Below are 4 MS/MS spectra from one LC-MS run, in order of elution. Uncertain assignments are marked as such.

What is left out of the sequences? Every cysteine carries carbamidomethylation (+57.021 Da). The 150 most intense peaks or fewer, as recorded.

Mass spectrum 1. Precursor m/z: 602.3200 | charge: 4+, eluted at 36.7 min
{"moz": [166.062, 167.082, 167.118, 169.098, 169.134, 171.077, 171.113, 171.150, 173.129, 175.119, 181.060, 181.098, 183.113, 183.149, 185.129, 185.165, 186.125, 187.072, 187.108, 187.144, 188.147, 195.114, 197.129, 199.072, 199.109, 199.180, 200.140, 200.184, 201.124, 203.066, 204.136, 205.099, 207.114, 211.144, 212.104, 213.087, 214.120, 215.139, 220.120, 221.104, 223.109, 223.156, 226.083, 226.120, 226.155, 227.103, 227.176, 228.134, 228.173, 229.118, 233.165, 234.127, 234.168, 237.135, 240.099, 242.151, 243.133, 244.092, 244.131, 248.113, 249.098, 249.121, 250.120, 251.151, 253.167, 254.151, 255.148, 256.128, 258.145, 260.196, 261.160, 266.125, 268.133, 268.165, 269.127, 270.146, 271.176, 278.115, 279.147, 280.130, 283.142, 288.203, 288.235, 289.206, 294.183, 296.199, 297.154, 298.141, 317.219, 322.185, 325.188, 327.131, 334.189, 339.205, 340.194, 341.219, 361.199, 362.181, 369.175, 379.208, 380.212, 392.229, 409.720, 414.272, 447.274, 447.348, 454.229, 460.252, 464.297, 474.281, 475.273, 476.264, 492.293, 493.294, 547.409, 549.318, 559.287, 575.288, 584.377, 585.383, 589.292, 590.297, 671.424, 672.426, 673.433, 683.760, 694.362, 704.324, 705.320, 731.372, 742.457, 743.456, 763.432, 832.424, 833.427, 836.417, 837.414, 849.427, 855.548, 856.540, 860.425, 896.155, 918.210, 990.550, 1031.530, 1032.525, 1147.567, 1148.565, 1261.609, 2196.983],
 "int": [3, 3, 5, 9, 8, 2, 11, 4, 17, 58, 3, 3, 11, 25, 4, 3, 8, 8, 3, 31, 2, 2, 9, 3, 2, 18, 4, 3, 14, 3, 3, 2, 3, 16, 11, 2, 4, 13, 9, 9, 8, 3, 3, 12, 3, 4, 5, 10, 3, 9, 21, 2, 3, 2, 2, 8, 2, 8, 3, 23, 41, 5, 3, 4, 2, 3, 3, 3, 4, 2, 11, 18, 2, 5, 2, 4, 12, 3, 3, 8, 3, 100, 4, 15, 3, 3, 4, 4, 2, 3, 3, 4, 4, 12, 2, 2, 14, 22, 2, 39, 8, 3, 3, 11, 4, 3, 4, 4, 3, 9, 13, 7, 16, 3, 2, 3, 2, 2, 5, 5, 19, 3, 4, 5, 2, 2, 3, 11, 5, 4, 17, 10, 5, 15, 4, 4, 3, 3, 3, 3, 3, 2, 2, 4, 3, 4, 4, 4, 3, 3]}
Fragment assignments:
ion	m/z
int(VT-CO)	173.129
y1	175.119
int(VT-H2O)	183.113
int(IP-CO)	183.149
int(EG)	187.072
int(TI-CO)	187.144
int(TI-CO)+i	188.147
int(TI-H2O)	197.129
int(II-CO)	199.180
int(II-CO)+i	200.184
int(VT)	201.124
int(DS)	203.066
int(IP)	211.144
int(TI)	215.139
int(HI-CO)	223.156
int(II)	227.176
int(ID)	229.118
int(LE)	243.133
int(KD)	244.131
b2-H2O	248.113
b2-NH3	249.098
int(HI)	251.151
b2	266.125
y2-NH3	271.176
y2	288.203
y2+i	289.206
b3-H2O	361.199
b3-NH3	362.181
b3	379.208
b3+i	380.212
y4	460.252
a4	464.297
b4-H2O	474.281
b4-NH3	475.273
b4	492.293
b4+i	493.294
y5	589.292
y5+i	590.297
y6	704.324
b13^2	731.372
y7	832.424
y7+i	833.427
y9	1032.525
y10	1147.567
y10+i	1148.565
Potential peptides: {"QHIIPLEN[+0.9840]VTIDSIKDEGDLR": "80%", "QHIIPLENVTIDSIKDEGDLR isolated at M+1": "15%"}

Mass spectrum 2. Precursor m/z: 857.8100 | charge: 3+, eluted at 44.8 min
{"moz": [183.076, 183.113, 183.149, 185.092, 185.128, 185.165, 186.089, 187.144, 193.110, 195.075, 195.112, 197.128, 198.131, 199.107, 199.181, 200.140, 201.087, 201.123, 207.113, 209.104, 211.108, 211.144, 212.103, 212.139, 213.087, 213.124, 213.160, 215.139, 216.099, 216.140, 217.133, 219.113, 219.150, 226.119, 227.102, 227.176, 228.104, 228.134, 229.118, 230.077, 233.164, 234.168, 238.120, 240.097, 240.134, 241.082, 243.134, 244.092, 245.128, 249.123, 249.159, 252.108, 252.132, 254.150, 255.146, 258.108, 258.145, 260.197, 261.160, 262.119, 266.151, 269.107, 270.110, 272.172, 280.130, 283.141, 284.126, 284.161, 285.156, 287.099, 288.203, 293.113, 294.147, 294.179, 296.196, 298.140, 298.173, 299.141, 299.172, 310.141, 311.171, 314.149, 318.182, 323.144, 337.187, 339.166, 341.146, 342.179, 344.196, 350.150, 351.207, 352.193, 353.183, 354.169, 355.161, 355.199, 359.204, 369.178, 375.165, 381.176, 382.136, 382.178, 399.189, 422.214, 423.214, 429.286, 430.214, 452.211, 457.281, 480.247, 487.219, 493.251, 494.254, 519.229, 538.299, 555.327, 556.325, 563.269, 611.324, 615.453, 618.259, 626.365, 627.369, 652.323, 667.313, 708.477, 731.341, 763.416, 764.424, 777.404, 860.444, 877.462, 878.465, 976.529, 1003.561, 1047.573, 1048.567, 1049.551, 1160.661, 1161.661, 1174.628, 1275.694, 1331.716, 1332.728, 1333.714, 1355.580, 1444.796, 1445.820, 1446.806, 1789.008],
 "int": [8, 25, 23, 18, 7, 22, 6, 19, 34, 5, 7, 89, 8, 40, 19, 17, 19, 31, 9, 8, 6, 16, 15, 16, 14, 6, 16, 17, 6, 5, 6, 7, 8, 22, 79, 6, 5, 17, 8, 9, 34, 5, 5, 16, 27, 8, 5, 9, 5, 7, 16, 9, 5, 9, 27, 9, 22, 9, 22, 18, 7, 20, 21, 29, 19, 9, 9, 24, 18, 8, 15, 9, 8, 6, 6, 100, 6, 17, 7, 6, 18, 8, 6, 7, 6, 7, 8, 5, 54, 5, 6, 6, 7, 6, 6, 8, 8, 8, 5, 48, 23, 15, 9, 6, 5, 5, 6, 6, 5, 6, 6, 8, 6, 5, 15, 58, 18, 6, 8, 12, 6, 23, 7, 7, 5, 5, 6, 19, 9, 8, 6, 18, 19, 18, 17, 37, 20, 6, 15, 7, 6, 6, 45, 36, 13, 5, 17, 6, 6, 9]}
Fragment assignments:
ion	m/z
y2-NH3	255.146
int(PVS-H2O)	266.151
y2	272.172
b3-H2O	280.130
int(PVS)	284.161
int(IGN)	285.156
b3	298.140
b3+i	299.141
int(NIA)	299.172
int(FIG)	318.182
int(NHA)	323.144
y3-NH3	342.179
int(PVF)	344.196
int(APVS)	355.199
y3	359.204
b4	369.178
int(PEAT)	399.189
int(AVNH)	422.214
b5-H2O	452.211
int(LPVF)	457.281
y5-NH3	538.299
y5	555.327
y5+i	556.325
y6	626.365
y6+i	627.369
b7-H2O	652.323
y7	763.416
y7+i	764.424
y8-NH3	860.444
y8	877.462
y8+i	878.465
y9	976.529
y10	1047.573
y11	1160.661
y11+i	1161.661
y13	1331.716
y13+i	1332.728
y14	1444.796
Potential peptides: {"APEATVTLPVFIGNIAVNHAPVSPR isolated at M+1": "90%"}

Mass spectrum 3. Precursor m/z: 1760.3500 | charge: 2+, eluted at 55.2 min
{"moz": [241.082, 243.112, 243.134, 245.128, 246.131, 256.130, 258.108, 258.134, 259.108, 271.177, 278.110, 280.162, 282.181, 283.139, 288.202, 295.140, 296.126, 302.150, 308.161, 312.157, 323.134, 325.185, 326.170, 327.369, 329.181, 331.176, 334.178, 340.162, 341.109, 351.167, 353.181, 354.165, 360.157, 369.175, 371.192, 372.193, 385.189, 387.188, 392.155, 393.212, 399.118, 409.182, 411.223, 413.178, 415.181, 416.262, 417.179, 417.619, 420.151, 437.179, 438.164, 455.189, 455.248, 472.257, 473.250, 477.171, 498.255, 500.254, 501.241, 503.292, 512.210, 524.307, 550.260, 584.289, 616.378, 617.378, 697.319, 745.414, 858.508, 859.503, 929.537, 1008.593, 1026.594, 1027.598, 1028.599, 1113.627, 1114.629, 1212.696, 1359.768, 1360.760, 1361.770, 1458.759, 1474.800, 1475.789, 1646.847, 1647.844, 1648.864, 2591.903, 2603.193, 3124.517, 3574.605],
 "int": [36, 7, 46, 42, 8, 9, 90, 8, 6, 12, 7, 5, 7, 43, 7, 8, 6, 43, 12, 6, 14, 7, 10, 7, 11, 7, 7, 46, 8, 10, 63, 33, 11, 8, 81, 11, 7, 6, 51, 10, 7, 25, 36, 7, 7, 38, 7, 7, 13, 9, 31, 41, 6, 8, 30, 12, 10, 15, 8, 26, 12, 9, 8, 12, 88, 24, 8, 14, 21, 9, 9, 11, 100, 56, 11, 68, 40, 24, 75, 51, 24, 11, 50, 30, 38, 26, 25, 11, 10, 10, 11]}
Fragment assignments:
ion	m/z
b2-NH3	241.082
int(EL)	243.134
int(FP)	245.128
int(FP)+i	246.131
int(SPA)	256.130
b2	258.108
y2-NH3	271.177
int(PAL)	282.181
int(PGQ)	283.139
y2	288.202
int(PFG)	302.150
int(LSGA)	329.181
int(FVS)	334.178
int(GPGQ)	340.162
b3-H2O	353.181
b3-NH3	354.165
b3	371.192
b3+i	372.193
int(ELSG)	387.188
int(PALE)	411.223
int(GDLE)	415.181
y4	416.262
int(PGQGD)	455.189
b4-H2O	500.254
b4-NH3	501.241
y5	503.292
int(PALEL)	524.307
y6	616.378
y6+i	617.378
y7	745.414
y8	858.508
y9	929.537
y10-H2O	1008.593
y10	1026.594
y10+i	1027.598
y10+2i	1028.599
y11	1113.627
y11+i	1114.629
y12	1212.696
y13	1359.768
y14	1474.800
y16	1646.847
y16+i	1647.844
Potential peptides: {"QELFPFGPGQGDLELEDGDDFVSPALELSGALR isolated at M+1": "85%", "QELFPFGPGQ[+0.9840]GDLELEDGDDFVSPALELSGALR": "5%"}

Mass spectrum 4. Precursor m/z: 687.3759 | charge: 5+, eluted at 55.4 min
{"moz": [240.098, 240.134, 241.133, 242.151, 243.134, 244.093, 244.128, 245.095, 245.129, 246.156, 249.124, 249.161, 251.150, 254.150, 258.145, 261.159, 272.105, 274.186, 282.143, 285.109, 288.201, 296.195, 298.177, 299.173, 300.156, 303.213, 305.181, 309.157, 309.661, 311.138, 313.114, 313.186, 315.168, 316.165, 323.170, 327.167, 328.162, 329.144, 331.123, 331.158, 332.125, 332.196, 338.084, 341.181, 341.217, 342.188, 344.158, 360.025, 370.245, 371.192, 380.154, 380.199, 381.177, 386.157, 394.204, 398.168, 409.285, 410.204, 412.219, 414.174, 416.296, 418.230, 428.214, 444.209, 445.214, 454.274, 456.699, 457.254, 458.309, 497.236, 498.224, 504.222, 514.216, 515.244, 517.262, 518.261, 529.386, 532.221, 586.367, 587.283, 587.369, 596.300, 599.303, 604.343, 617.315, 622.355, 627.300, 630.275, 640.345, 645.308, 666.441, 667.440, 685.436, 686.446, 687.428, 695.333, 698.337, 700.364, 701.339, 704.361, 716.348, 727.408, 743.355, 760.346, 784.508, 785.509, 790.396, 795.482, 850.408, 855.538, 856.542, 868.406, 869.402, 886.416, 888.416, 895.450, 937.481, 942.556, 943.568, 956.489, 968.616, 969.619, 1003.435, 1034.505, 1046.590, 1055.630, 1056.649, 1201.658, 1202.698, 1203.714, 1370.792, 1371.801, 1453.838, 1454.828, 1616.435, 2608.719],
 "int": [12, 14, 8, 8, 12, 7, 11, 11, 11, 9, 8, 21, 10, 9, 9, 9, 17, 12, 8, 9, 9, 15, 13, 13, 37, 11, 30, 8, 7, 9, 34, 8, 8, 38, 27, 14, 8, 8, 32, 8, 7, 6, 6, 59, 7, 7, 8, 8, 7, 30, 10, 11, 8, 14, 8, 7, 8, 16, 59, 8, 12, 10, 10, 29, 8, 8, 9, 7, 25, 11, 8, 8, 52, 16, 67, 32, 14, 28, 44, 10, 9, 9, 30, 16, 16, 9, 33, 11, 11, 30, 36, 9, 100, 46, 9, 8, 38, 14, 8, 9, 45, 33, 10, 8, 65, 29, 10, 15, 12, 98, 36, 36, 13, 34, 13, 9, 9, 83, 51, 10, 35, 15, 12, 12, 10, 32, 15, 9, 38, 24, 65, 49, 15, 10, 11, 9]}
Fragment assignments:
ion	m/z
int(GTV-H2O)	240.134
int(GTV)	258.145
int(IAD)	300.156
y2	303.213
b3-H2O	313.114
int(QIA)	313.186
int(PAF)	316.165
b3	331.123
b3+i	332.125
int(AFI)	332.196
int(FEH)	414.174
y3	416.296
int(QIAD)	428.214
b4	444.209
b4+i	445.214
b5-H2O	497.236
b5-NH3	498.224
b5	515.244
y4	529.386
b6	630.275
y5	666.441
y5+i	667.440
b7	743.355
y6	795.482
y7	942.556
y7+i	943.568
y8	1055.630
y9	1202.698
y11	1370.792
y11+i	1371.801
y12-CH4SO	1453.838
Potential peptides: {"DSQIADILSTSGTVVTITIM[+15.9949]PAFIFEHIIKR": "90%"}

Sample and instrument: The origin of the sample is Homo sapiens. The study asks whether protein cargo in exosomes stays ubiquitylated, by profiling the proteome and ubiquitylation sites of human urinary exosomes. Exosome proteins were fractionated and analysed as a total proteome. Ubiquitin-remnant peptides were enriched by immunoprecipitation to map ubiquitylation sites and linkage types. Experimental condition: material: urinary exosomes. The protease used was trypsin. The spectra were recorded with HCD fragmentation.